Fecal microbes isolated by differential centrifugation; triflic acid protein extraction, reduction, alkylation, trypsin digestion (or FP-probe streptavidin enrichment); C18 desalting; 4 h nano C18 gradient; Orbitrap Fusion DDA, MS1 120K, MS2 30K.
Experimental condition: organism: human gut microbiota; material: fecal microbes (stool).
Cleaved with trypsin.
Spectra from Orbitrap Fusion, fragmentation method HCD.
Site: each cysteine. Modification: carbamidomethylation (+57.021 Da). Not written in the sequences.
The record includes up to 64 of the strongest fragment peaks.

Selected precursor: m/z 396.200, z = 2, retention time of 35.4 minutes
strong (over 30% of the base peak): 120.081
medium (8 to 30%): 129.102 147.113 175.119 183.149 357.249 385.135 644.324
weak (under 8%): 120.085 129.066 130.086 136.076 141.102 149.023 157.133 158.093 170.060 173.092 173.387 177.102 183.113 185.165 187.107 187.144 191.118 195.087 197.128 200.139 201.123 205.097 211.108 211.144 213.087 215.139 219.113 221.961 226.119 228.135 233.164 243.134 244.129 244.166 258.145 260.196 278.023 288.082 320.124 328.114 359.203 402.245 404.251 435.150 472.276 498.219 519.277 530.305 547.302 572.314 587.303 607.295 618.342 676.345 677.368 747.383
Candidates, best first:
#1 FGDDPIK [0.99]
Calculated mass: 790.3861 Da
Matched intensity: 65%
Bond coverage: 6 of 6
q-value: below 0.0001
Precursor neutral mass: 790.385 Da
Order not fixed by the main ion series: none
Annotation:
mz,ion
147.113,y(1)
260.196,y(2)
357.249,y(3)
472.276,y(4)
587.303,y(5)
644.324,y(6)
205.097,b(2)
320.124,b(3)
435.150,b(4)
129.102,y(1)-H2O
130.086,y(1)-NH3
177.102,a(2)
183.149,int. PI-CO
211.144,int. PI
213.087,int. DP
288.082,int. GDD
328.114,int. DDP
385.135,int. GDDP
120.081,Imm-F